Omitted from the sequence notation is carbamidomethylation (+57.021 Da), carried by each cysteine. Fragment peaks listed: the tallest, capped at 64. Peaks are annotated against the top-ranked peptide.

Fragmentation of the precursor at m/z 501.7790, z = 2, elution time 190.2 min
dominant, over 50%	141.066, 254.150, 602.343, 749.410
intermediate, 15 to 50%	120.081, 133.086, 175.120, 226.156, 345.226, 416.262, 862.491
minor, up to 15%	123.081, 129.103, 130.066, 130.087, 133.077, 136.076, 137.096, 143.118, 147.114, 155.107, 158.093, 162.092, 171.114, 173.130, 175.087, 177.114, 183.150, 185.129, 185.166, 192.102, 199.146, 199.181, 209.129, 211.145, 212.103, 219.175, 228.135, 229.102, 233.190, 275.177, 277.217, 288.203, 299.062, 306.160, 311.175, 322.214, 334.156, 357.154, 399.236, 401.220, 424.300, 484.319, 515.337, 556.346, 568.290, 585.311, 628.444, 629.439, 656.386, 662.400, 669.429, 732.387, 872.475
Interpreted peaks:
| m/z | ion |
|---|---|
| 175.120 | y1 +R |
| 288.203 | y2 +L |
| 345.226 | y3 +G |
| 416.262 | y4 +A |
| 602.343 | y5 +W |
| 749.410 | y6 +F |
| 862.491 | y7 +L |
| 141.066 | b1 +(+43.01)-P |
| 254.150 | b2 +L |
| 401.220 | b3 +F |
| 158.093 | y1-NH3 |
| 399.236 | y4-NH3 |
| 585.311 | y5-NH3 |
| 732.387 | y6-NH3 |
| 226.156 | a2 |
| 143.118 | int(GL-CO) |
| 171.114 | int(GL) |
| 306.160 | int(FW-CO) |
| 334.156 | int(FW) |
| 120.081 | Imm-F |
What it could be:
  (+43.01)-PLFWAGLR, 0.99
Chemical formula: C49H71N13O10
Calculated monoisotopic mass: 1001.5447 Da
Error: -1.2 ppm
Intensity explained: 68%
From protein: Protoporphyrinogen oxidase (PPOX, P50336)
Organism: Homo sapiens
Neutral mass: 1001.543 Da
Residues whose order the peaks leave open: none

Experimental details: Sample source (organism): Homo sapiens. Recorded for this sample: run type: fraction series; strain: HEK293; material: cells; dose: 250 µg peptide; fraction: 05. The sample was digested using trypsin. Tandem mass spectra were obtained by HCD.